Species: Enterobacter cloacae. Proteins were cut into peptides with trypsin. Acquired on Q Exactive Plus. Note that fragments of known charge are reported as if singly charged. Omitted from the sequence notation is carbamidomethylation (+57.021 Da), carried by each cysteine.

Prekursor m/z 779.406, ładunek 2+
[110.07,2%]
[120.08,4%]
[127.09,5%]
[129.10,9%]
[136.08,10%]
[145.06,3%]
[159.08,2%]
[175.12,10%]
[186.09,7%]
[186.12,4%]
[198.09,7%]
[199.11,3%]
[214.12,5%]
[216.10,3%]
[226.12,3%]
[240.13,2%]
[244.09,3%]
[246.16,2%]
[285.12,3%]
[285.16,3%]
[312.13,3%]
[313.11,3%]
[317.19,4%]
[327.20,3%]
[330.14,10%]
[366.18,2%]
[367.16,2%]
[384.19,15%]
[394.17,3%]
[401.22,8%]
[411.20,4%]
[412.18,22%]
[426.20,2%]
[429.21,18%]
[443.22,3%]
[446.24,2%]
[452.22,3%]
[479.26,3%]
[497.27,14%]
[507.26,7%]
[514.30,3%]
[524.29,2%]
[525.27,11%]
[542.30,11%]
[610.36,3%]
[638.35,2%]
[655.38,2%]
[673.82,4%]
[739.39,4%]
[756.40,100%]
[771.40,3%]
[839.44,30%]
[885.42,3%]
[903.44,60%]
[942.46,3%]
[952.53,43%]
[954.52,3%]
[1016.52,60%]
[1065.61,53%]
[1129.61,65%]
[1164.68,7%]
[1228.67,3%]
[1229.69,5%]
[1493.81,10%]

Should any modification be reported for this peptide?
Yes (oxidation on M8).

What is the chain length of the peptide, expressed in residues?
Length: 15 residues.

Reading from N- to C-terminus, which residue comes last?
Arginine (R).

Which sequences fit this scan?
GSANVLIM(ox)PNVEAAR
Confidence: 99%

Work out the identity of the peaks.
ion	m/z
b2	145.06
int SA	159.08
y1	175.12
int AN	186.09
int NV-CO	186.12
b3-H2O	198.09
int NV	214.12
b3	216.10
y2	246.16
int ANV	285.16
b4-H2O	312.13
b4-NH3	313.11
y3	317.19
int NVL	327.20
b4	330.14
a5	401.22
b5-H2O	411.20
b5-NH3	412.18
b5	429.21
y8-H2O^2	443.22
y4	446.24
y8^2	452.22
a6	514.30
b6-H2O	524.29
b6-NH3	525.27
b6	542.30
b7-NH3	638.35
b7	655.38
y7	756.40
y8-CH4SO	839.44
y8	903.44
y9-CH4SO	952.53
y9	1016.52
y10-CH4SO	1065.61
y10	1129.61
y11-CH4SO	1164.68
y11	1228.67

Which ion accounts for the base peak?
At m/z 756.40 the ion is y7, which denotes the last 7 residues (PNVEAAR), charge 1+.

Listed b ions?
b2, b3, b4, b5, b6 and b7.

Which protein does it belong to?
NADP-dependent malic enzyme (TUM16652_17440, A0ABD0BNR8), residues 690 to 704.

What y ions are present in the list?
y1, y2, y3, y4, y7, y8, y9, y10 and y11.